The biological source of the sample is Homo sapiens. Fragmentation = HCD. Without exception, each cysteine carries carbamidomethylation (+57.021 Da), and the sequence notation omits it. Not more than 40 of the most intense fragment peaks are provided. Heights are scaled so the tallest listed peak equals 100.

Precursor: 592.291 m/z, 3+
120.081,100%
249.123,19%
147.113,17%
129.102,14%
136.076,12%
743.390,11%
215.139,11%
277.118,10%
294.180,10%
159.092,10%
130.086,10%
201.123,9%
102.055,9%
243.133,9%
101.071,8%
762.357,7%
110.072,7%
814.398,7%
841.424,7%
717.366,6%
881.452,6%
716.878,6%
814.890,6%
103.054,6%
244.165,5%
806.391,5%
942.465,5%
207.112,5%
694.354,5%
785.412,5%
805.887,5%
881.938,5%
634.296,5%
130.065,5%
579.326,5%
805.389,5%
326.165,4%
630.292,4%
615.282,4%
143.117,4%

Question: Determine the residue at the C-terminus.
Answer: Residue: lysine (K).

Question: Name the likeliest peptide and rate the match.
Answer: FSGRGEQATFDWVFK
Confidence: very strong, 99%

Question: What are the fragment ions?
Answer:
147.113: y1
294.180: y2
579.326: y4
694.354: y5
841.424: y6
942.465: y7
814.398: y14(2+)
634.296: b6
762.357: b7
814.890: b14(2+)
129.102: y1-H2O
130.086: y1-NH3
805.389: y14-H2O(2+)
805.887: b14-H2O(2+)
207.112: a2
249.123: internal TF
101.071: Q immonium
102.055: E immonium
120.081: F immonium
159.092: W immonium
806.391: b14-H2O(2+) M+1

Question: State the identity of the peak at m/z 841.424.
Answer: For m/z 841.424, the assignment is y6: the last 6 residues (FDWVFK), charge 1+.